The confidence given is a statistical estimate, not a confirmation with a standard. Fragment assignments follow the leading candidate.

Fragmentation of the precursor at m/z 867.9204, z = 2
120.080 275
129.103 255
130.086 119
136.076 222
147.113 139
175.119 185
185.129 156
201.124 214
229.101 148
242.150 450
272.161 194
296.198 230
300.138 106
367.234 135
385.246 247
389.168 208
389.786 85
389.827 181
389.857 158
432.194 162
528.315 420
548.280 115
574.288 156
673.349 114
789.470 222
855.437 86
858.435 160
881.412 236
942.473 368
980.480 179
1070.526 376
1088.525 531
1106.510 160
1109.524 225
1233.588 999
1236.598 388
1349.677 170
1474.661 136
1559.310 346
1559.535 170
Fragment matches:
imm F	120.080
imm Y	136.076
y1	175.119
b4	389.168
y7	855.437
y8	942.473
y9	1070.526
y10	1233.588
Top candidate: TTADIYQSFGYDVVR
Estimated probability: 90%
Measured neutral mass: 1733.826 Da | Order not shown by the fragments: T1-D4, F9-V14

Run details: Digestion of the proteins employed trypsin. Measured on Q Exactive.